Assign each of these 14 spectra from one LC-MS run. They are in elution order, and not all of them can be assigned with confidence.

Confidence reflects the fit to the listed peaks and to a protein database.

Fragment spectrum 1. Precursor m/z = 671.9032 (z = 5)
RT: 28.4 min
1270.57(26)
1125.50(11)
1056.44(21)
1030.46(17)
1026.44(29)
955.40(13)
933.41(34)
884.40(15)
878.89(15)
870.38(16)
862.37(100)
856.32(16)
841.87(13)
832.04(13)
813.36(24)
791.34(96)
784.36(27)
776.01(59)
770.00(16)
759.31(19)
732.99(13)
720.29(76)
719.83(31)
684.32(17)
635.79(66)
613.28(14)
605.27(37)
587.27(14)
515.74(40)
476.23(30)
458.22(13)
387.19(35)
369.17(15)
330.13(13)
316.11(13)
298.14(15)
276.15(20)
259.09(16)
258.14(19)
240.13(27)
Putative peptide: unknown

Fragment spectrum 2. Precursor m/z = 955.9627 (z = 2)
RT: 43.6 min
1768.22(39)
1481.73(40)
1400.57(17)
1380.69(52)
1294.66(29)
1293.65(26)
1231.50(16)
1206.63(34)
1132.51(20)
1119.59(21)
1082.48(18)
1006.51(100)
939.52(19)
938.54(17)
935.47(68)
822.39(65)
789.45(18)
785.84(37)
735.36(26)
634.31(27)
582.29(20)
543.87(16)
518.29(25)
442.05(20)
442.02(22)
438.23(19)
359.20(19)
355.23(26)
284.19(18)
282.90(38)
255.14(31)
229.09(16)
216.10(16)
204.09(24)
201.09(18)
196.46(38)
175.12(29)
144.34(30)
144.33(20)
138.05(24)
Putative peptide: unassigned

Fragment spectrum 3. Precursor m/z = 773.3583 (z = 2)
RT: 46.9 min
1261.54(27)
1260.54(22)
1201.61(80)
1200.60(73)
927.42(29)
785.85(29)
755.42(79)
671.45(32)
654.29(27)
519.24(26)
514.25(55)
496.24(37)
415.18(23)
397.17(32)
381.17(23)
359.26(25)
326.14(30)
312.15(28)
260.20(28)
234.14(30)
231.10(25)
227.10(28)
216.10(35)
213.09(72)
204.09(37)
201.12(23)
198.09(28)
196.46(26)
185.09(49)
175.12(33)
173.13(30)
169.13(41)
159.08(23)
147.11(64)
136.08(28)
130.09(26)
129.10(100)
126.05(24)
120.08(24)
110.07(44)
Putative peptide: unknown

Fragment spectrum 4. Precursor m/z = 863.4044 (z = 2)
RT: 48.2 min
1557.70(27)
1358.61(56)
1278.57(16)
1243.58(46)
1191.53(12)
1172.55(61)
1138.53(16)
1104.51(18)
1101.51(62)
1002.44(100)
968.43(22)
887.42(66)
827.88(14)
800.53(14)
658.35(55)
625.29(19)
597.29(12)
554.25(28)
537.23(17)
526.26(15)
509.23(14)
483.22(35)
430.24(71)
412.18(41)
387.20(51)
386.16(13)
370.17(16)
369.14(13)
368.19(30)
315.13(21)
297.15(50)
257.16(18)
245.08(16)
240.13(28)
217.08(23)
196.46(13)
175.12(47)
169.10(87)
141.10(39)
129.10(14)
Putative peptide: no peptide assigned

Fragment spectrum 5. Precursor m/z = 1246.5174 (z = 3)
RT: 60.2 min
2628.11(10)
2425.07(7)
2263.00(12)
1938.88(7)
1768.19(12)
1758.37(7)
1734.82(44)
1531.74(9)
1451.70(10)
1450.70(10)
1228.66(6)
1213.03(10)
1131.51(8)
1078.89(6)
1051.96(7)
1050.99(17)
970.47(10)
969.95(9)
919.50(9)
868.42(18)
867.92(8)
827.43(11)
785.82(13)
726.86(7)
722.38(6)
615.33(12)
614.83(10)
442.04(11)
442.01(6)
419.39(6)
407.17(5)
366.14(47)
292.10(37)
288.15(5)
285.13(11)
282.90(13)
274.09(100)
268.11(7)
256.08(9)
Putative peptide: none found

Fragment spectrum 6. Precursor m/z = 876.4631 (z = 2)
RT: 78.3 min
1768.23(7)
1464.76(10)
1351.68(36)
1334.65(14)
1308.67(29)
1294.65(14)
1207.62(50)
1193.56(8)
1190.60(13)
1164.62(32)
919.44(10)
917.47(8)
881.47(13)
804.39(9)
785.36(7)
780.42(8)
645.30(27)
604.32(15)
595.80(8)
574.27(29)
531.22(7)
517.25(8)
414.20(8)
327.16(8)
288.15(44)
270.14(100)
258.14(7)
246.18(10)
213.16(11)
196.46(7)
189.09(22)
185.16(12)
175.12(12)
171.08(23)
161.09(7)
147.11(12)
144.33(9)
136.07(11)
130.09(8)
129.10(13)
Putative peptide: not identified

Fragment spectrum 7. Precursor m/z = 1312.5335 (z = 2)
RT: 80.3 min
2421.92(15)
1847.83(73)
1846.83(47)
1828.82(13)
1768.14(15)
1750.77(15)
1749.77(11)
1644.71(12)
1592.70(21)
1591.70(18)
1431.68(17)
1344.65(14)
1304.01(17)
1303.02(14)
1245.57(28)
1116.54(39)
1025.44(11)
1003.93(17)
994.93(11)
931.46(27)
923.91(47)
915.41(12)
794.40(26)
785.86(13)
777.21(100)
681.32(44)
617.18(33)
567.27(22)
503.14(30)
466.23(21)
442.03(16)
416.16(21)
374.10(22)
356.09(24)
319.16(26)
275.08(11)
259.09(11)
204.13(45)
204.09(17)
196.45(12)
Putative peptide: unknown

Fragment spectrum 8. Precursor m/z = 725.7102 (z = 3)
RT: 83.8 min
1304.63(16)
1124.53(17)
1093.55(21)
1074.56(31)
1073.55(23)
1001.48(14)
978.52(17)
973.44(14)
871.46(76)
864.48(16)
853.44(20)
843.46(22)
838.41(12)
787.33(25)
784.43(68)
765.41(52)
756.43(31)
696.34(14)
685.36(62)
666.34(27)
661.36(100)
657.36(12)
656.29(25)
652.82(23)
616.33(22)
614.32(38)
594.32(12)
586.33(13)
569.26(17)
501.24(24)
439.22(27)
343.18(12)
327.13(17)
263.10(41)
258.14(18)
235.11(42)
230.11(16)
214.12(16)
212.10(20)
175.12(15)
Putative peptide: unknown

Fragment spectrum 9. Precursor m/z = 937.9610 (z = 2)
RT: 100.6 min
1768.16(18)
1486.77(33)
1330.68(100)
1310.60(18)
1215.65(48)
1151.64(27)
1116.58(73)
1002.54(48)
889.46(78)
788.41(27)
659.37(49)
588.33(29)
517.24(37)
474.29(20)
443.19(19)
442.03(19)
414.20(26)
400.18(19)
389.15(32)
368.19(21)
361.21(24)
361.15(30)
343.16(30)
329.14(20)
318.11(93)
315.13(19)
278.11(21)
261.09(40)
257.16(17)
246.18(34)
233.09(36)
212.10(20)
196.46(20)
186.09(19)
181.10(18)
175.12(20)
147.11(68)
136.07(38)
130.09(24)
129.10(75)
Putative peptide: unknown

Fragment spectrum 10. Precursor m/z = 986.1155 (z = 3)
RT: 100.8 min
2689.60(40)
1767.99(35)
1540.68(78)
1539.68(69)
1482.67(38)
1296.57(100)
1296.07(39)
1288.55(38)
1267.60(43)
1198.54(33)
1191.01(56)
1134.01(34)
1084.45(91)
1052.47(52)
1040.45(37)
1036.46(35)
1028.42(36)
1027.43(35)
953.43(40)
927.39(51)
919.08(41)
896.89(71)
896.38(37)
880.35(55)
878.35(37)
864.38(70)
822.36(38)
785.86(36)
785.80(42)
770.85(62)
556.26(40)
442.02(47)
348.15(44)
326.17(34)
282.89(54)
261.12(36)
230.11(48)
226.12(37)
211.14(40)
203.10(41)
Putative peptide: no confident match

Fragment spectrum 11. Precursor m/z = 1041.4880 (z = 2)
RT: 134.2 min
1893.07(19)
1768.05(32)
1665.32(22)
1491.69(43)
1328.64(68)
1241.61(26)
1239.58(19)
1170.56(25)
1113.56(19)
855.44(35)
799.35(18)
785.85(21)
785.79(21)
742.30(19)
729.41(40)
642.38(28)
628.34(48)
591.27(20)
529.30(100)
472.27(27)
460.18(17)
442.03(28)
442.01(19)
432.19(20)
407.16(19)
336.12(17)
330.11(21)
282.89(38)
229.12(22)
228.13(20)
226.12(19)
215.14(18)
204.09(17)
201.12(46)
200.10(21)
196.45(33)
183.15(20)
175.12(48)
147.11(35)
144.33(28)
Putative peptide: not identified

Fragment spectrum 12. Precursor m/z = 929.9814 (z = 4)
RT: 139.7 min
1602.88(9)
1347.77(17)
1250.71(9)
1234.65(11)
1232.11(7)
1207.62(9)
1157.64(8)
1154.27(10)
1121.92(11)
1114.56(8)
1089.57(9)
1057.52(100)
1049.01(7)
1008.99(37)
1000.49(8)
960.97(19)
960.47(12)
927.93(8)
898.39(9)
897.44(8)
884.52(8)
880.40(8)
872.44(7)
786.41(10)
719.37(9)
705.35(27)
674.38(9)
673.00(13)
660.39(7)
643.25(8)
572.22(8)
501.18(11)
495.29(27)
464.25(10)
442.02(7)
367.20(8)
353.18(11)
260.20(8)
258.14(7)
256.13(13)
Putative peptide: unidentified

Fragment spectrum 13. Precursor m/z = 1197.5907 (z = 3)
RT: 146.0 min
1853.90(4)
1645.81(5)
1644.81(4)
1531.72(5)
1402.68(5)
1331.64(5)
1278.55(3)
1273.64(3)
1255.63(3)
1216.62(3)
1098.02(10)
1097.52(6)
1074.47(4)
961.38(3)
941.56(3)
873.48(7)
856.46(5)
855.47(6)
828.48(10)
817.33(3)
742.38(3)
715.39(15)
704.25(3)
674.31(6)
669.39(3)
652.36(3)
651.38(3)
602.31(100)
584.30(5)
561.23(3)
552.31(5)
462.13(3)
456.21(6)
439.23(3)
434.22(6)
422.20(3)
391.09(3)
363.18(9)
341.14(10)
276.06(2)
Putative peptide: not identified

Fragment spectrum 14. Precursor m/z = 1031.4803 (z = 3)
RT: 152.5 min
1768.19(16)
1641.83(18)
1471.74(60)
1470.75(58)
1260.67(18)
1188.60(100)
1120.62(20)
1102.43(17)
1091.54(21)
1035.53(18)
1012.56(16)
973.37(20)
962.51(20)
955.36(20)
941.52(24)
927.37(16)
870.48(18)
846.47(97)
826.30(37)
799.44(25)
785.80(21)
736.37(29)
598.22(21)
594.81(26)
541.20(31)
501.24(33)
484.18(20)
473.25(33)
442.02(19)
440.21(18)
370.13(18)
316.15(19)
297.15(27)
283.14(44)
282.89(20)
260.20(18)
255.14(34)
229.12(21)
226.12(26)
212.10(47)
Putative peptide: unidentified

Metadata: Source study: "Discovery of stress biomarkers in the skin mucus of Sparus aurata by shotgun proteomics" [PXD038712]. The sample was taken from Sparus aurata. Experimental condition: material: skin mucus; treatment: hypoxia. The proteins had been digested by trypsin. The data come from Q Exactive.